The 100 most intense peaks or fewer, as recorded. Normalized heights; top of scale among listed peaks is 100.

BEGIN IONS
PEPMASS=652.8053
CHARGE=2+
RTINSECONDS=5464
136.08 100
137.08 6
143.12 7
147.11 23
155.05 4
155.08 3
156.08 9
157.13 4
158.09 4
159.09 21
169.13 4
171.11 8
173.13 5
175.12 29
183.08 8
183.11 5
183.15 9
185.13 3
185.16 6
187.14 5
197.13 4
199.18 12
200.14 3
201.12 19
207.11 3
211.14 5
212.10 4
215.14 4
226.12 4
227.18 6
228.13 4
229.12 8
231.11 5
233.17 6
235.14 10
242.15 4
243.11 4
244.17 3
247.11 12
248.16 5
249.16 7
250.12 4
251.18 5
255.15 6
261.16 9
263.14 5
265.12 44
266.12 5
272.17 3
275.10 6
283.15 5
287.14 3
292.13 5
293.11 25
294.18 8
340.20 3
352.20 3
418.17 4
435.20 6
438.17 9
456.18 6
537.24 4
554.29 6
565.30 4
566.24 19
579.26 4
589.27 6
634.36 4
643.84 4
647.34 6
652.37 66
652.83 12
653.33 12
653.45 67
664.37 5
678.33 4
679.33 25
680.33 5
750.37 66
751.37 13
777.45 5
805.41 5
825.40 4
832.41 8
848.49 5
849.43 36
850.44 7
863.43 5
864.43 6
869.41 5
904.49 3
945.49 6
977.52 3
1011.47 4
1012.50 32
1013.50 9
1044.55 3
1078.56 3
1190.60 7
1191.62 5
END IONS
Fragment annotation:
175.12	y1 +R
566.24	y4 +MME
679.33	y5 +I
750.37	y6 +A
849.43	y7 +V
1012.50	y8 +Y
293.11	b2 +EY
456.18	b3 +Y
158.09	y1-NH3
287.14	y2-NH3
418.17	y3-NH3
832.41	y7-NH3
275.10	b2-H2O
438.17	b3-H2O
537.24	b4-H2O
265.12	a2
143.12	VA-CO internal
157.13	AI-CO internal
171.11	VA internal
185.13	AI internal
235.14	YV-CO internal
263.14	YV internal
136.08	imm. Y
137.08	imm. Y M+1
266.12	a2 M+1
680.33	y5 M+1
751.37	y6 M+1
850.44	y7 M+1
1013.50	y8 M+1
Possible peptides:
* EYYVAIMMER (very high, 99%)
Mass error: +1.5 ppm; Bonds covered: 6 of 9

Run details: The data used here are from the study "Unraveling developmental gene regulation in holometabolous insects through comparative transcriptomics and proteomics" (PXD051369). The sample comes from Bombyx mori. Protease: trypsin. The mass spectrometer used was Orbitrap Exploris 480, with HCD as the fragmentation method.